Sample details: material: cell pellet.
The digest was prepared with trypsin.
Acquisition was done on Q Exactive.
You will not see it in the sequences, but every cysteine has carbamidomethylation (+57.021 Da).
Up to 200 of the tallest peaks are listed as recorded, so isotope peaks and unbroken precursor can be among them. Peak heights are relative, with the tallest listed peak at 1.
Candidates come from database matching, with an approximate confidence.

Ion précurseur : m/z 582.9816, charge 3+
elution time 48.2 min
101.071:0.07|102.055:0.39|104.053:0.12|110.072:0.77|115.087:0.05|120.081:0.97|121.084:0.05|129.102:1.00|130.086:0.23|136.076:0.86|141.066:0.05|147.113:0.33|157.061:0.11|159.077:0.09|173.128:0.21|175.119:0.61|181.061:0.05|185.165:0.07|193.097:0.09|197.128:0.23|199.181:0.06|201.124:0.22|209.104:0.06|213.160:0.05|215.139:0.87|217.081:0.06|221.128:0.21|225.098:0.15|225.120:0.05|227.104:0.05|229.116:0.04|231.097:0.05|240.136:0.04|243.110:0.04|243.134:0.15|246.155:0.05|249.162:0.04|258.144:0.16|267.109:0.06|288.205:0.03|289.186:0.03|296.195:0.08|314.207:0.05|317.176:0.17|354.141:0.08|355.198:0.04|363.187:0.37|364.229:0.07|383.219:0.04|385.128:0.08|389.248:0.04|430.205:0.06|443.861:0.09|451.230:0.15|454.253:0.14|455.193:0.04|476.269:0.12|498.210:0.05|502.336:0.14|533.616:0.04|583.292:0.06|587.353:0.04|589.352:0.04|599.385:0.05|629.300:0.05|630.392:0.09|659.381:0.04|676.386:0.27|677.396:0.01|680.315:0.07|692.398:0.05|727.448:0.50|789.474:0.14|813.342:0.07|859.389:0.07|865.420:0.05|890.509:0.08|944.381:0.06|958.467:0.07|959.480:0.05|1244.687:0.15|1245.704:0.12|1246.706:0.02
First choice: FKSHETEVLSLISEK
Assignment confidence: 0.99
Calculated mass: 1745.9200 Da
Mass error: +1.7 ppm
Matched intensity: 41%
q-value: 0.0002
From protein: V-type ATP synthase alpha chain (atpA, A0A0B7GVM1)
Residues: 559-573
Measured neutral mass: 1745.923 Da
Fragment assignments:
- y1-H2O, 129.10
- Imm-F, 120.08
- Imm-H, 110.07
- Imm-E, 102.06
- y3, 363.19
- y1, 147.11
- y6, 676.39
- y1-NH3, 130.09
- y2-H2O, 258.14
- y7, 789.47
- y4, 476.27
- int LSL-H2O, 296.20
- int SHE, 354.14
- b8, 958.47
- b7, 859.39
- b7²⁺, 430.21
- int LSL, 314.21
- b5, 629.30
- Imm-F 13C, 121.08
- y5, 589.35
- y6 13C, 677.40
Probable second peptide in the scan: ELLEDAM(ox)EHPEKYPQLTIR, charge 4, m/z 582.80; its peaks: y1 175.12, b2 243.13, y2 288.21, y3 389.25, y4 502.34, y5 630.39, y6 727.45, y7 890.51